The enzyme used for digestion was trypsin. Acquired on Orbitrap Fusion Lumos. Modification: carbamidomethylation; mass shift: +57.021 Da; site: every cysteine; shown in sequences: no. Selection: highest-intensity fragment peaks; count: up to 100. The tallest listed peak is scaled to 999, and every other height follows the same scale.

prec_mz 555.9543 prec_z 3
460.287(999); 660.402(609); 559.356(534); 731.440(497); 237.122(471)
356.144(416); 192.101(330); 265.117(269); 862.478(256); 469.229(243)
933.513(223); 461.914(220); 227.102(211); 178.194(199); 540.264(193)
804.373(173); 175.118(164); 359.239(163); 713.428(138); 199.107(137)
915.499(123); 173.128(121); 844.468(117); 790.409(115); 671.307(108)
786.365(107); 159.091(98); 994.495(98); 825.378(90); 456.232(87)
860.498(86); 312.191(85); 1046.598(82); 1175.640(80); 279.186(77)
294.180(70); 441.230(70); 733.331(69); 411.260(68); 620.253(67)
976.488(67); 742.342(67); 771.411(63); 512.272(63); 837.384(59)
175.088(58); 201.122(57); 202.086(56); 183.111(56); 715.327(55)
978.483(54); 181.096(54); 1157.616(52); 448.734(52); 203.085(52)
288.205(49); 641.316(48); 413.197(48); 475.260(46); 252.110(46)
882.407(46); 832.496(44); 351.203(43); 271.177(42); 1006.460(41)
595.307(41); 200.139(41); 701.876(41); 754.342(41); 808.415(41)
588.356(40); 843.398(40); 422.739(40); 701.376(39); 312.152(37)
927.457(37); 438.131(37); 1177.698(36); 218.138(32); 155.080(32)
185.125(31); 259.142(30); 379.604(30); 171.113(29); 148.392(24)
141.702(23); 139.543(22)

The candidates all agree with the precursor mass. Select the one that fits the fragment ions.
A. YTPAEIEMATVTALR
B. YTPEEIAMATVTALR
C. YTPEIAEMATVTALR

Candidate B, YTPEEIAMATVTALR. Matching the b and y ions to the spectrum gives 12 for A, 17 for B and 13 for C.

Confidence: 0.99
Annotated peaks: 171.113: internal TP-CO, 173.128: internal TV-CO, 175.088: internal AM-CO, 175.118: y1, 181.096: internal TP-H2O, 183.111: internal TV-H2O, 199.107: internal TP, 201.122: internal TV, 203.085: internal AM, 227.102: internal PE, 237.122: a2, 265.117: b2, 271.177: y2-NH3, 288.205: y2, 356.144: internal PEE, 359.239: y3, 422.739: y8-H2O++, 460.287: y4, 469.229: internal PEEI, 540.264: internal PEEIA, 559.356: y5, 620.253: b5, 660.402: y6, 671.307: internal PEEIAM, 701.376: y13++, 701.876: y13++ 13C, 713.428: y7-H2O, 715.327: b6-H2O, 731.440: y7, 733.331: b6, 786.365: b7-H2O, 804.373: b7, 844.468: y8-H2O, 862.478: y8, 915.499: y9-H2O, 933.513: y9, 1006.460: b9, 1046.598: y10, 1175.640: y11